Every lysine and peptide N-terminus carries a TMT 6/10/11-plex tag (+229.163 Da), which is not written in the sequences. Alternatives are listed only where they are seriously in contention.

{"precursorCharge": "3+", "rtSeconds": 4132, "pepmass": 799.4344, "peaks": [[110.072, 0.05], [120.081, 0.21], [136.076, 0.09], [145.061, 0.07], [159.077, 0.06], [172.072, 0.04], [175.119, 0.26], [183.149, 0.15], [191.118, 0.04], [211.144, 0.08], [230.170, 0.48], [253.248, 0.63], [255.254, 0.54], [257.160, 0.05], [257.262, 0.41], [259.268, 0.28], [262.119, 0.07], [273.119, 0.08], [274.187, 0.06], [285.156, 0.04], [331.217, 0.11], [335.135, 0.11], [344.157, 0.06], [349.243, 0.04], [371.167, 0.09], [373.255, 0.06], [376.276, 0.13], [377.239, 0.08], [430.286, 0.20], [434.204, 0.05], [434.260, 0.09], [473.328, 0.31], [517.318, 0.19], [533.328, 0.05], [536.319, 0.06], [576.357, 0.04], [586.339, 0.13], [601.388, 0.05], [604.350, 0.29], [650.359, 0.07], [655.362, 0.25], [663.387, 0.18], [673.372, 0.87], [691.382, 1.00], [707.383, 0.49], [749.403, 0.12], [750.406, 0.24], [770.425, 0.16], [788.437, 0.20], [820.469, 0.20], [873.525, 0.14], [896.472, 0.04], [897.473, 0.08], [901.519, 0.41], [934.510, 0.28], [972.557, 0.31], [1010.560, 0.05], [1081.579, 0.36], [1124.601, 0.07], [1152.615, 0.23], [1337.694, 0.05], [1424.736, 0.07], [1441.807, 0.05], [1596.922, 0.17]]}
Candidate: TVSSSPIASGQAFNIGNYVVR
Posterior probability: 0.99
PTMs: only the fixed ones | Molecular formula: C103[13C]4H171N28[15N]O33 | Monoisotopic mass: 2395.2699 Da | Precursor mass error: +4.8 ppm | Backbone bonds with an ion: 19 of 20 | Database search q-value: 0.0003 | Taxon: Pisum sativum | Neutral mass: 2395.281 Da
Peaks accounted for: imm. F at 120.08 | imm. Y at 136.08 | SG internal at 145.06 | AS internal at 159.08 | GN internal at 172.07 | y1 at 175.12 | PI-CO internal at 183.15 | PI internal at 211.14 | cleaved tag at 230.17 | y2-NH3 at 257.16 | FN internal at 262.12 | SGQ internal at 273.12 | y2 at 274.19 | NIG internal at 285.16 | b1 at 331.22 | GNY internal at 335.14 | ASGQ internal at 344.16 | y3 at 373.26 | b2 at 430.29 | GNYV internal at 434.20 | b3 at 517.32 | y4 at 536.32 | a4 at 576.36 | b4-H2O at 586.34 | b4 at 604.35 | y5 at 650.36 | a5 at 663.39 | b5-H2O at 673.37 | b5 at 691.38 | y6 at 707.38 | b6-H2O at 770.43 | b6 at 788.44 | y7 at 820.47 | a7 at 873.53 | b7 at 901.52 | y8 at 934.51 | b8 at 972.56 | y9 at 1081.58 | y10 at 1152.62 | y12 at 1337.69 | y13 at 1424.74

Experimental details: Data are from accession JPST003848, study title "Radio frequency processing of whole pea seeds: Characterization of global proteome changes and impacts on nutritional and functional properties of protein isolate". The biological material was derived from Lathyrus oleraceus subsp. oleraceus. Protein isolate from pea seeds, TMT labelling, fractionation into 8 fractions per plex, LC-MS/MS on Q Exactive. Recorded for this sample: material: seed protein isolate. The digest was prepared with trypsin. The instrument used was Q Exactive.